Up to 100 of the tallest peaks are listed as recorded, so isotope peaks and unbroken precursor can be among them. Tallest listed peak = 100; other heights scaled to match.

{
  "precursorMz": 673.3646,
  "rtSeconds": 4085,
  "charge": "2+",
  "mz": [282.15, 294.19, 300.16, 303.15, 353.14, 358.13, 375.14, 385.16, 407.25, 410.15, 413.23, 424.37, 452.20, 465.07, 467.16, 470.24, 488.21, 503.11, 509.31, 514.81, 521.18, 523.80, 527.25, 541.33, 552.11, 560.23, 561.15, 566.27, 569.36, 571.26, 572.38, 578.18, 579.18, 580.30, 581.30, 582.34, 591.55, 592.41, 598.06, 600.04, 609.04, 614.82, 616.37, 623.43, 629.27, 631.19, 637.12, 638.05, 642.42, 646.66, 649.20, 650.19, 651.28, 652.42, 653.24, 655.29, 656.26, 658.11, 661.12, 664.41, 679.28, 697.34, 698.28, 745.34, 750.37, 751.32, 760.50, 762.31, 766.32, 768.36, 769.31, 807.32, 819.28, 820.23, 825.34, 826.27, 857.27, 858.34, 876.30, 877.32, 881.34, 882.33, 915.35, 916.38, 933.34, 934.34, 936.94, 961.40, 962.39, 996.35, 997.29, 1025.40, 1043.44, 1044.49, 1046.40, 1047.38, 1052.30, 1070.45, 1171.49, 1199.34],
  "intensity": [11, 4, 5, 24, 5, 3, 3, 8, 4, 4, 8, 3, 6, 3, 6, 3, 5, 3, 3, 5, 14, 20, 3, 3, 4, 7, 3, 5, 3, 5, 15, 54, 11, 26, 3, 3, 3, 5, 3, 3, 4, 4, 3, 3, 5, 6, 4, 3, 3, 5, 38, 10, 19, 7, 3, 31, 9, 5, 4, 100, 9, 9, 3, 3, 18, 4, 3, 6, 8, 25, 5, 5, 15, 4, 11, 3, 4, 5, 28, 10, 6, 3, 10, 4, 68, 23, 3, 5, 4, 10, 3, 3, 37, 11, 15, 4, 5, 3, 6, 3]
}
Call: VSILGGGLAGW(+31.99)QR - high, 90%
PTMs: dioxidation on W11
Molecular formula: C59H96N18O18
Calculated monoisotopic mass: 1344.7150 Da
Mass error: -0.3 ppm
Share of listed intensity explained: 70%
Cleavages seen: 11 of 12
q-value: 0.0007
Protein match: 3-mercaptopyruvate sulfurtransferase (sseA, P58388)
Position in protein: 116-128
Protein's organism: Escherichia coli
Order not shown by the fragments: V1-S2
Explained peaks:
b3-H2O	282.15
b3	300.16
y2	303.15
a4	385.16
b4	413.23
b5-H2O	452.20
b5	470.24
y3-H2O	503.11
y3	521.18
y10(2+)	523.80
b6	527.25
b7-H2O	566.27
y4	578.18
y4 M+1	579.18
y11(2+)	580.30
y5-H2O	631.19
y5	649.20
y5 M+1	650.19
precursor-H2O(2+)	664.41
b8-H2O	679.28
b8	697.34
b8 M+1	698.28
b9-H2O	750.37
b9-H2O M+1	751.32
y6	762.31
b9	768.36
b9 M+1	769.31
b10-H2O	807.32
y7	819.28
y7 M+1	820.23
b10	825.34
b10 M+1	826.27
y8	876.30
y8 M+1	877.32
y9-H2O	915.35
y9	933.34
y9 M+1	934.34
b11-H2O	1025.40
b11	1043.44
b11 M+1	1044.49
y10	1046.40
y10 M+1	1047.38
b12	1171.49

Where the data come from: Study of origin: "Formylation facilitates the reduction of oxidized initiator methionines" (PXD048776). The sample analysed here came from Escherichia coli. Proteins were proteolysed with trypsin. Dissociation method: CID. Fragment m/z values are accurate only to about 0.5.